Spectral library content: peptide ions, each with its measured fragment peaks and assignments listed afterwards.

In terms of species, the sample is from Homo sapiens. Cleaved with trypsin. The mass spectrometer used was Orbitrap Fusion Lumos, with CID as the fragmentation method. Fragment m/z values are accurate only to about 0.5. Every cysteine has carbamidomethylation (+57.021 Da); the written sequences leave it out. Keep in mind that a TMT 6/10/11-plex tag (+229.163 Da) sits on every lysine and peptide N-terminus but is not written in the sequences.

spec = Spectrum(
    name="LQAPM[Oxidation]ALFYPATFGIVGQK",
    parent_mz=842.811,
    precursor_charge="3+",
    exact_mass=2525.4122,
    peakList={934.3: (999, "b15^2+"), 983.8: (829, "b16^2+"), 561.4: (804, "y3"), 1280.7: (607, "b9"), 830.6: (498, "y6"), 559.4: (495, "b8^2+"), 1281.7: (447, "b9 isotope"), 660.3: (420, "y4"), 1117.6: (408, "b8"), 1066.9: 351, 711.6: 339, 877.7: (330, "b14^2+"), 486.0: (320, "b7^2+"), 504.3: (295, "y2"), 974.3: 285, 376.3: (284, "y1"), 834.1: 282, 825.4: 279, 641.0: (265, "b9^2+"), 906.3: 264, 798.6: 262, 686.4: 246, 562.3: (242, "y3 isotope"), 1012.6: 241, 821.9: 236, 779.3: 231, 816.3: 230, 796.5: 224, 1246.7: (220, "y10"), 824.6: 216, 998.3: 210, 861.8: 204, 718.7: 203, 719.5: 197, 793.5: 195, 918.2: 189, 743.7: 182, 1118.7: (180, "b8 isotope"), 920.7: 178, 980.5: 173, 706.4: 167, 866.5: 164, 776.2: 164, 750.1: 162, 831.6: (162, "y6 isotope"), 790.6: 161, 811.5: 160, 810.6: 159, 700.9: 159, 896.4: 158, 935.3: 155, 892.4: 155, 828.3: 155, 775.3: (154, "b12^2+"), 771.4: 153, 809.6: 147, 1011.8: 147, 808.3: 145, 1212.8: 143, 857.5: (140, "b6"), 797.6: 140, 815.4: 139, 818.9: 138, 950.1: 135}
)
Confidence: confident, 99%

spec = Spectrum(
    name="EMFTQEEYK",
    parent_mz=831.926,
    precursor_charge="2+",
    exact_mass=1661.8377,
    peakList={823.1: (999, "precursor-18^2+"), 1124.5: (778, "b7"), 810.1: 692, 1505.7: 678, 1026.5: (614, "y6"), 668.3: (602, "y3"), 995.4: (600, "b6"), 539.4: (535, "y2"), 1304.6: (531, "y8"), 1173.6: (493, "y7"), 1508.7: 426, 1504.8: 378, 637.3: (362, "b3"), 738.4: (362, "b4"), 797.4: (358, "y4"), 359.2: (339, "b1"), 1287.5: (337, "b8"), 866.5: (309, "b5"), 490.3: (307, "b2"), 813.8: 298, 376.3: (282, "y1"), 1506.7: 264, 925.5: (210, "y5"), 801.2: 203, 755.2: 146, 609.2: (141, "a3"), 1433.6: 135, 799.5: 133, 908.5: (129, "y5-17"), 753.0: 125, 814.4: 123, 331.2: (122, "a1"), 808.8: 112, 1415.6: 110, 1305.6: (109, "y8 isotope"), 907.6: (106, "y5-18"), 798.6: (106, "y4 isotope"), 1487.6: 103, 720.3: (100, "b4-18"), 1096.5: (97, "a7"), 782.9: 95, 807.7: 92, 848.4: (89, "b5-18"), 870.1: 83, 811.9: 82, 650.4: (78, "y3-18"), 796.3: 78, 753.9: 77, 1509.6: 76, 996.5: (75, "b6 isotope"), 774.5: 75, 669.4: (73, "y3 isotope"), 865.4: 71, 770.9: 70, 793.7: 69, 1027.6: (68, "y6 isotope"), 864.4: 68, 800.3: 66, 863.4: 64, 1174.7: (58, "y7 isotope"), 804.9: 55, 557.1: 55, 732.4: 53, 626.3: 52}
)
Confidence: confident, 99%

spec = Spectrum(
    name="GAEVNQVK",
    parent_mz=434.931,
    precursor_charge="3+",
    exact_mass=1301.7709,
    peakList={376.3: (999, "y1"), 464.4: (985, "b7^2+"), 414.8: (708, "b6^2+"), 429.1: (702, "precursor-18^3+"), 475.3: (375, "y2"), 455.8: 286, 350.7: (188, "b5^2+"), 423.5: 186, 586.4: (171, "b4"), 359.3: (157, "y4^2+ or y1-17"), 828.5: (151, "b6"), 441.8: 126, 293.5: 106, 487.3: (102, "b3"), 377.2: (97, "y1 isotope"), 302.3: (86, "y3^2+"), 426.1: 73, 343.2: 67, 413.9: 66, 700.4: (63, "b5"), 450.3: 63, 406.1: 60, 375.3: 58, 344.2: 57, 424.5: 51, 476.3: (49, "y2 isotope"), 421.9: 44, 341.9: 42, 243.1: 41, 603.4: (41, "y3"), 420.3: 40, 417.3: 38, 412.9: 37, 829.4: (30, "b6 isotope"), 573.4: 29, 572.8: 26, 587.3: (24, "b4 isotope"), 550.4: 24, 549.4: 22, 325.1: 21, 214.1: 21, 497.6: 19, 400.6: 18, 408.9: 18, 447.1: 18, 386.6: 17, 477.4: 16, 514.8: 16, 585.4: 16, 574.4: 16, 280.2: 15, 564.5: 15, 568.4: 14, 494.2: 14, 466.1: 14, 358.3: 13, 416.0: 13, 474.4: 13, 686.0: 13, 599.5: 13, 248.1: 13, 488.2: (13, "b3 isotope"), 430.4: 12, 397.4: 12}
)
Confidence: confident, 99%

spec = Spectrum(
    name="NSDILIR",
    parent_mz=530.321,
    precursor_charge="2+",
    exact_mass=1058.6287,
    peakList={514.3: (999, "y4"), 546.3: (969, "b3"), 772.4: (416, "b5"), 885.6: (359, "b6"), 521.5: (230, "precursor-18^2+"), 659.4: (192, "b4"), 905.5: 127, 902.5: 125, 515.3: (107, "y4 isotope"), 175.1: (106, "y1"), 716.5: (98, "y6"), 901.5: 89, 903.4: 81, 376.2: 81, 830.5: 61, 230.2: 48, 344.3: (40, "b1"), 509.3: 40, 547.3: (37, "b3 isotope"), 271.2: (35, "y2-17"), 629.4: (32, "y5"), 886.5: (30, "b6 isotope"), 518.5: 29, 502.4: 27, 402.2: 26, 857.6: (24, "a6"), 384.3: (23, "y3-17"), 501.4: 23, 744.4: (21, "a5"), 449.3: 20, 498.5: 20, 401.2: 20, 490.9: 18, 431.2: 17, 512.2: 17, 773.4: (17, "b5 isotope"), 524.3: 17, 500.7: 16, 387.4: 16, 520.1: 15, 316.2: 15, 660.2: (15, "b4 isotope"), 455.2: 12, 748.8: 11, 590.6: 11, 443.5: 11, 630.5: (11, "y5 isotope"), 473.2: 11, 904.7: 11, 612.6: 11, 884.5: 10, 433.4: 10, 158.0: 10, 503.3: 10, 474.9: 10, 448.1: 10, 522.1: 10}
)
Confidence: confident, 99%